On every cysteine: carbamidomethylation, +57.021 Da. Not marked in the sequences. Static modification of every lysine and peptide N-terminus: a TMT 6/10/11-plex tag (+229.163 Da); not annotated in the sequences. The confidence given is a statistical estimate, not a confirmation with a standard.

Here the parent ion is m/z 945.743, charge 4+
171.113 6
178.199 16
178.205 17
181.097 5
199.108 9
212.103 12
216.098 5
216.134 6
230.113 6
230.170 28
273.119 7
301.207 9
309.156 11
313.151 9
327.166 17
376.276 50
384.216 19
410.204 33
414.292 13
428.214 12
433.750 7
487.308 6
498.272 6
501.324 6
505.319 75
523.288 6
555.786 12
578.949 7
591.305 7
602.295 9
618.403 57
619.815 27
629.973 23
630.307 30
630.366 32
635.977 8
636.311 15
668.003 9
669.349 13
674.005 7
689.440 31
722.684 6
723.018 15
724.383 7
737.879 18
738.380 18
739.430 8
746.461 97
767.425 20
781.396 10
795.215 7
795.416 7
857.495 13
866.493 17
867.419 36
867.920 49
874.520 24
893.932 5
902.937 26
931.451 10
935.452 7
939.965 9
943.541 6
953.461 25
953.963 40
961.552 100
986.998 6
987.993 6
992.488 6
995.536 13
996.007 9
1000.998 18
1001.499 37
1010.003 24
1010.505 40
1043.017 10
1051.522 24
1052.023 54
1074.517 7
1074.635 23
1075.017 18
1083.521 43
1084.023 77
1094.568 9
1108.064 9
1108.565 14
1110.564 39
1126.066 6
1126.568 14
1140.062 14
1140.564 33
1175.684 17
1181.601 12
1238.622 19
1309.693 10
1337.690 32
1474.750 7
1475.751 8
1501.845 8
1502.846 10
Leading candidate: AISEHVEDAGVHSGDATLM(ox)LPTQTISQGAIEK (prob. 99%)
Molecular formula: C156[13C]8H269N41[15N]2O56S | Calculated monoisotopic mass: 3778.9453 Da | Peptide ends: one end was not made by the enzyme
Annotated peaks: 171.113 (int PT-CO); 181.097 (int PT-H2O); 199.108 (int PT); 212.103 (int TQ-H2O); 216.098 (int SQ); 230.113 (int TQ); 230.170 (intact tag); 273.119 (int SQG); 301.207 (b1); 309.156 (int PTQ-H2O); 327.166 (int PTQ); 376.276 (y1); 384.216 (b5^2); 414.292 (b2); 428.214 (int PTQT); 433.750 (b6^2); 487.308 (y2-H2O); 498.272 (b7^2); 501.324 (b3); 505.319 (y2); 555.786 (b8^2); 591.305 (b9^2); 602.295 (b16^3); 618.403 (y3); 619.815 (b10^2); 630.366 (b4); 635.977 (b17^3); 636.311 (b17^3 isotope); 669.349 (b11^2); 689.440 (y4); 722.684 (b19^3); 737.879 (b12^2); 738.380 (b12^2 isotope); 739.430 (a5); 746.461 (y5); 767.425 (b5); 781.396 (b13^2); 857.495 (y6-NH3); 866.493 (b6); 867.419 (b15^2); 867.920 (b15^2 isotope); 874.520 (y6); 893.932 (b16-H2O^2); 902.937 (b16^2); 943.541 (y7-H2O); 953.461 (b17^2); 953.963 (b17^2 isotope); 961.552 (y7); 995.536 (b7); 1000.998 (b18-H2O^2); 1001.499 (b18-H2O^2 isotope); 1010.003 (b18^2); 1010.505 (b18^2 isotope); 1074.517 (b19-H2O^2); 1074.635 (y8); 1083.521 (b19^2); 1084.023 (b19^2 isotope); 1110.564 (b8); 1140.062 (b20^2); 1140.564 (b20^2 isotope); 1175.684 (y9); 1181.601 (b9); 1238.622 (b10); 1309.693 (a11); 1337.690 (b11); 1474.750 (b12); 1475.751 (b12 isotope); 1501.845 (y12); 1502.846 (y12 isotope)

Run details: The sample was prepared from Mus musculus. Sample conditions: run type: fraction series; material: liver; genotype: Hlcs floxed; time: 24 h fasted; tmt mix: eGFP-injected control and iCre-injected Hlcs liver knockout; fraction: 14. Peptides were produced with trypsin as the protease. Mass spectrometer Orbitrap Fusion Lumos, fragmentation HCD.